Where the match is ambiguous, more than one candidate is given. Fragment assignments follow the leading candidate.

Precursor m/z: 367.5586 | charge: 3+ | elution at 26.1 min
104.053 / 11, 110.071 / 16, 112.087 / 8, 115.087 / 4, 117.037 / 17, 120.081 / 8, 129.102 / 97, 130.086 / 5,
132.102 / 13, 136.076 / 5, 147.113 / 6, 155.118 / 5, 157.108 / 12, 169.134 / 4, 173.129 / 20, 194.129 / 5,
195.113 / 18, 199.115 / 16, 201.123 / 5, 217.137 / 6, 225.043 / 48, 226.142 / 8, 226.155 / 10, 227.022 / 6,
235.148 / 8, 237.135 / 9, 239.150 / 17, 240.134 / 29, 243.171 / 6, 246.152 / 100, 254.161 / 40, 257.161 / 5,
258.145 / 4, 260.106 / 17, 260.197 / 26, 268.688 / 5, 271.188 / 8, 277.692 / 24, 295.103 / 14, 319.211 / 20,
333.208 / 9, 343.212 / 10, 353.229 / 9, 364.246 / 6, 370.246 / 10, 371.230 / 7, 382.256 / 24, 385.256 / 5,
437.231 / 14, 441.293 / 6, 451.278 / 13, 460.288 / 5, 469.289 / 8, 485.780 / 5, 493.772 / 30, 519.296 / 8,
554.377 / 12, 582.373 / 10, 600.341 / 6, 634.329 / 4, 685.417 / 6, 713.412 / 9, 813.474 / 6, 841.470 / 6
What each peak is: 132.102 is y1; 260.197 is y2; 519.296 is y4; 254.161 is b2; 382.256 is b3; 469.289 is b4; 235.148 is b4++; 582.373 is b5; 713.412 is b6; 841.470 is b7; 243.171 is y2-NH3; 370.246 is y3-H2O; 371.230 is y3-NH3; 237.135 is b2-NH3; 364.246 is b3-H2O; 451.278 is b4-H2O; 226.142 is b4-H2O++; 441.293 is a4; 554.377 is a5; 685.417 is a6; 813.474 is a7; 104.053 is M immonium; 112.087 is R-NH3 immonium
Plausible peptides:
1. RPKSLMQKL, probability 99%
Theoretical neutral mass: 1099.6536 Da
Precursor error: +0.4 ppm
Matched intensity: 28%
Cleavages seen: 7 of 8
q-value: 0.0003
Source protein: Zinc finger and BTB domain-containing protein 10 (ZBTB10, Q96DT7)
Measured neutral mass: 1099.654 Da
Order not shown by the fragments: R1-P2

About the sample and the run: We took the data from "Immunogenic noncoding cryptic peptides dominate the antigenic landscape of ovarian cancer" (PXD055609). Derived from Homo sapiens. Sample conditions: clinical group: metastatic ovarian cancer; extract: HLA class I immunopeptidome. The experiment did not involve protease digestion of the sample. MS2 spectra: HCD, acquired on Orbitrap Eclipse.